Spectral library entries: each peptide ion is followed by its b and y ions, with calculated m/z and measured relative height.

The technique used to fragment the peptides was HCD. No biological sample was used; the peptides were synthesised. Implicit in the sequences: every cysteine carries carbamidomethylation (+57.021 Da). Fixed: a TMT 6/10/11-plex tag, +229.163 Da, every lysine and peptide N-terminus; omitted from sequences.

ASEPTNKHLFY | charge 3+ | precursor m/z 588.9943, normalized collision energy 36
182.081 5 y1
301.207 2 b1
329.150 3 y2
388.239 4 b2
517.282 34 b3
593.845 100 b7 2+
662.375 30 b8 2+
715.382 5 b5
718.917 1 b9 2+
829.425 4 b6
936.550 1 y5
1050.593 1 y6

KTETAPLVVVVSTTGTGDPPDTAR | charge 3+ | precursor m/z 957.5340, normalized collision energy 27
175.119 1 y1
246.156 1 y2
328.672 1 y6 2+
347.204 5 y3
495.305 4 b5 2+
543.832 1 b6 2+
559.283 2 y5
594.778 1 y12 2+
600.374 15 b7 2+
638.294 1 y13 2+
649.908 53 b8 2+
656.336 98 y6
687.828 1 y14 2+
699.442 97 b9 2+
748.976 100 b10 2+
771.363 5 y7
798.510 58 b11 2+
828.385 8 y8
842.026 22 b12 2+
929.432 8 y9
943.074 3 b14 2+
971.585 3 b15 2+
986.454 22 y10
989.603 6 b5
1022.109 6 b16 2+
1050.620 2 b17 2+
1087.501 13 y11
1108.133 29 b18 2+
1188.549 10 y12
1275.581 19 y13
1298.808 3 b8
1348.742 1 b23 2+
1374.650 11 y14
1397.877 4 b9
1473.718 4 y15
1496.945 2 b10
1572.786 2 y16
1596.014 1 b11

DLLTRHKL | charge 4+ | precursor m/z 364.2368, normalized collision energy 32
132.102 3 y1
313.713 5 y3 2+
322.529 3 b6 3+
345.197 79 b1
391.764 7 y4 2+
414.761 14 b5 2+
441.615 6 b7 3+
442.287 100 y5 2+
458.281 49 b2
483.290 3 b6 2+
489.360 11 y2
498.829 25 y6 2+
555.371 1 y7 2+
571.365 4 b3
626.419 8 y3
672.413 2 b4

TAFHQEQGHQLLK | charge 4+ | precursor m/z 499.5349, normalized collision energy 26
245.184 3 y2 2+
343.695 17 b4 2+
365.755 5 y4 2+
376.276 39 y1
402.255 5 b2
407.724 12 b5 2+
422.546 9 b9 3+
434.284 2 y5 2+
437.252 2 y9 3+
462.795 2 y6 2+
465.232 100 b10 3+
472.245 6 b6 2+
482.939 6 y10 3+
489.360 64 y2
502.927 40 b11 3+
526.824 4 y7 2+
531.961 1 y11 3+
536.275 4 b7 2+
540.621 6 b12 3+
549.323 23 b3
564.785 9 b8 2+
591.346 13 y8 2+
602.444 40 y3
633.315 58 b9 2+
655.375 17 y9 2+
686.382 9 b4
697.344 10 b10 2+
723.904 2 y10 2+
730.502 6 y4
753.886 2 b11 2+
1128.564 2 b8

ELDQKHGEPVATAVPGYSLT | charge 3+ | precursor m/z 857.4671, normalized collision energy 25
233.150 1 y2
587.324 1 b3
637.319 34 y6
698.385 3 b8 2+
736.388 2 y7
796.446 2 b10 2+
831.964 2 b11 2+
882.488 2 b12 2+
918.007 16 b13 2+
967.541 100 b14 2+
1044.578 3 b16 2+
1126.110 4 b17 2+
1169.626 3 b18 2+

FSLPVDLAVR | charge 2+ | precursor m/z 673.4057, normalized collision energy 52
175.119 96 y1
274.187 11 y2
345.224 10 y3
377.239 59 b1
458.309 66 y4
464.271 100 b2
573.336 4 y5
577.355 80 b3
672.404 2 y6
674.407 3 b4
769.457 6 y7
773.476 4 b5
882.541 1 y8
888.503 23 b6
969.573 2 y9

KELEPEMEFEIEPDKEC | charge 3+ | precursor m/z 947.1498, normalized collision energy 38
179.048 9 y1
294.218 3 b1 2+
358.739 31 b2 2+
415.281 19 b3 2+
439.218 14 y5 2+
479.802 77 b4 2+
528.329 21 b5 2+
587.428 13 b1
592.850 100 b6 2+
658.370 45 b7 2+
665.349 51 y3
716.471 16 b2
722.892 97 b8 2+
780.376 12 y4
796.426 27 b9 2+
829.555 12 b3
860.947 25 b10 2+
877.429 83 y5
958.597 38 b4
982.010 1 b12 2+
1006.471 18 y6
1055.650 1 b5
1119.555 10 y7
1184.693 10 b6
1248.598 4 y8
1315.733 3 b7
1395.666 3 y9
1444.776 5 b8

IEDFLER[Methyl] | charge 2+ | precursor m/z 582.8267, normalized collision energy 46
189.135 100 y1
318.177 7 y2
343.254 16 b1
431.261 3 y3
472.297 13 b2
578.330 28 y4
587.324 89 b3
693.357 5 y5
734.392 18 b4
822.399 3 y6
847.476 3 b5

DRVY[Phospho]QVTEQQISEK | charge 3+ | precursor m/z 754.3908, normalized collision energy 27
296.679 1 y3 2+
300.687 1 b3 2+
345.197 4 b1
353.221 2 y4 2+
376.276 26 y1
417.250 6 y5 2+
422.202 2 b4 2+
481.279 6 y6 2+
486.231 7 b5 2+
505.318 21 y2
535.765 15 b6 2+
586.289 13 b7 2+
592.350 100 y3
596.325 2 y8 2+
650.810 27 b8 2+
705.434 43 y4
714.840 50 b9 2+
778.869 96 b10 2+
833.493 14 y5
835.411 48 b11 2+
878.927 5 b12 2+
943.448 6 b13 2+
958.988 2 y13 2+
961.552 6 y6
1070.523 3 b6
1090.594 3 y7
1171.571 2 b7
1191.642 2 y8
1300.614 4 b8
1428.672 2 b9

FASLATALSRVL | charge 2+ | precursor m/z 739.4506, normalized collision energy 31
231.170 16 y2
377.239 54 b1
448.276 32 b2
474.303 10 y4
535.308 29 b3
624.369 100 b10 2+
648.392 28 b4
673.903 51 b11 2+
719.429 29 b5
759.472 23 y7
820.477 21 b6
830.509 29 y8
891.514 31 b7
943.594 13 y9
1004.598 17 b8
1030.625 32 y10
1101.663 38 y11

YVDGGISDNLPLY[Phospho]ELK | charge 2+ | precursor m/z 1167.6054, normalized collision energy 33
376.276 38 y1
393.234 31 b1
489.360 21 y2
492.302 32 b2
607.329 100 b3
618.402 10 y3
664.350 5 b4
721.372 9 b5
834.456 14 b6
861.432 7 y4
921.488 5 b7
974.516 2 y5
1036.515 22 b8
1071.569 42 y6
1150.558 15 b9
1184.653 6 y7
1263.642 20 b10
1298.696 13 y8
1413.723 3 y9
1473.779 2 b12
1500.755 5 y10
1613.839 1 y11
1670.860 1 y12
1716.808 1 b13
1727.882 15 y13
1842.909 4 y14
1845.851 1 b14
1941.977 1 y15
1958.935 1 b15